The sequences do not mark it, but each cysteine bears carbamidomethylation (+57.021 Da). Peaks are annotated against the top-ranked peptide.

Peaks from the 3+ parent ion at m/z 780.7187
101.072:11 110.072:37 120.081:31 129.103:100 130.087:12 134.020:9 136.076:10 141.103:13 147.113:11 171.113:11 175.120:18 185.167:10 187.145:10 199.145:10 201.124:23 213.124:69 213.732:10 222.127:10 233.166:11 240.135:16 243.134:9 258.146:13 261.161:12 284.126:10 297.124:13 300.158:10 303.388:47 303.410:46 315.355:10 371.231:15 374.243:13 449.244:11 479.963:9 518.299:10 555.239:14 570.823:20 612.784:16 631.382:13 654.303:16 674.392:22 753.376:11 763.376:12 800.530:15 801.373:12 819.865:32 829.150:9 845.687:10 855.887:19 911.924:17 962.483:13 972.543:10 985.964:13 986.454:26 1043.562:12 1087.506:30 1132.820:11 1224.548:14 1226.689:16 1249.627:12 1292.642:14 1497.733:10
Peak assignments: 175.120 y1+ +R, 555.239 y4+ +YCG, 654.303 y5+ +V, 801.373 y6+ +F, 986.454 y8+ +GQ, 1087.506 y9+ +T, 612.784 y10++ +H, 819.865 y14++, 911.924 y16++ +IA, 258.146 b2+ +KE, 371.231 b3+ +L, 518.299 b4+ +F, 631.382 b5+ +I, 240.135 b2-H2O+, 284.126 internal PEG, 374.243 internal LFI, 101.072 imm Q, 110.072 imm H, 120.081 imm F, 136.076 imm Y
Candidate peptides: {"KELFIAPEGMHTGQFVYCGR": "99%"}
Molecular formula: C105H158N28O29S2
Precursor error: +6.5 ppm
Matched intensity: 33%
Cleavages seen: 12 of 19
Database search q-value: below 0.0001
Precursor neutral mass: 2339.134 Da
Order not fixed by the main ion series: K1-E2, P7-M10, G13-Q14, Y17-G19

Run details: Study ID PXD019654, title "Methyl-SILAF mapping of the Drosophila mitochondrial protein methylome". Organism: Drosophila melanogaster. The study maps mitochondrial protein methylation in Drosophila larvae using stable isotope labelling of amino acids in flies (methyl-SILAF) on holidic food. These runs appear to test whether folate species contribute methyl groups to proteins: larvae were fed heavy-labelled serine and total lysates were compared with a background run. Larvae grown on holidic food with light or isotope-labelled serine; total larval proteins reduced, alkylated, trypsin-digested, desalted on C18; LC-MS/MS on Q Exactive HF. Proteins were subjected to digestion with trypsin. Fragmentation was carried out by HCD.